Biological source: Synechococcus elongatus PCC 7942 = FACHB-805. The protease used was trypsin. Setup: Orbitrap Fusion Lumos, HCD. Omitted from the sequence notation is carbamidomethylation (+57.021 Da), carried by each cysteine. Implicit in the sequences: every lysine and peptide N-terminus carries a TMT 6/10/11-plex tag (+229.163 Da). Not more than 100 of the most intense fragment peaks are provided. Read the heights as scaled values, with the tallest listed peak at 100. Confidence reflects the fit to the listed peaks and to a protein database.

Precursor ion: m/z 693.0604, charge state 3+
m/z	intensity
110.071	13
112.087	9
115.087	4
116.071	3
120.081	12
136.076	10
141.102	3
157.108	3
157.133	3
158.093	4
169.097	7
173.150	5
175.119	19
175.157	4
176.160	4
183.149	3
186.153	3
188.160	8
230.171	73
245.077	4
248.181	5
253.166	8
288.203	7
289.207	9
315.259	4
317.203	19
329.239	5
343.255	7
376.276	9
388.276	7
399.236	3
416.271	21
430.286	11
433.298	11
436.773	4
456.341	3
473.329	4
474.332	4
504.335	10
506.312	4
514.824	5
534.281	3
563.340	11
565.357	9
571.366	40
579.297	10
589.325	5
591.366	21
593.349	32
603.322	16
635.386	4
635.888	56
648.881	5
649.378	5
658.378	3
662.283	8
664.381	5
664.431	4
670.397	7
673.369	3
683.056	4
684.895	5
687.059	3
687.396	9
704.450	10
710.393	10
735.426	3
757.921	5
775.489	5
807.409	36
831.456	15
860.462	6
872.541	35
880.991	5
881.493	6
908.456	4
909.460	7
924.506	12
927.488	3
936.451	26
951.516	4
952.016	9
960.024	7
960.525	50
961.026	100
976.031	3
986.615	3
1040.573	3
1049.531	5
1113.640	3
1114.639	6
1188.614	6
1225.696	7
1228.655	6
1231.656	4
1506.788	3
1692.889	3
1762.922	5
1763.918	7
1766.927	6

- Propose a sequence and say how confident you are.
  - SVFEN[+0.9840]EIRPALSAGK (firm)

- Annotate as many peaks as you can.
  * 112.09 = imm. R-NH3
* 120.08 = imm. F
* 141.10 = int(PA-CO)
* 169.10 = int(PA)
* 230.17 = cleaved tag
* 245.08 = int(EN[+0.9840])
* 289.21 = a1
* 317.20 = b1
* 376.28 = y1
* 388.28 = a2
* 399.24 = int(EIR)
* 416.27 = b2
* 433.30 = y2
* 436.77 = y7++
* 504.34 = y3
* 506.31 = y8-NH3++
* 514.82 = y8++
* 563.34 = b3
* 571.37 = y9++
* 591.37 = y4
* 603.32 = b8++
* 635.89 = y10++
* 684.90 = y11-NH3++
* 687.06 = p-H2O+++
* 704.45 = y5
* 757.92 = y12++
* 775.49 = y6
* 807.41 = b5
* 831.46 = y13++
* 872.54 = y7
* 880.99 = y14++
* 881.49 = y14++ 13C
* 908.46 = a6
* 936.45 = b6
* 1049.53 = b7
* 1188.61 = b8-NH3

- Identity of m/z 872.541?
  Ion y7 is the peak at m/z 872.541: the last 7 residues (PALSAGK), charge 1+.

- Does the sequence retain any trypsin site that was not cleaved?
  No missed cleavages.

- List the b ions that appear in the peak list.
  b1, b2, b3, b5, b6, b7 and b8.

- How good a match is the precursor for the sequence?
  A theoretical m/z of 693.0613 puts the error at -1.3 ppm.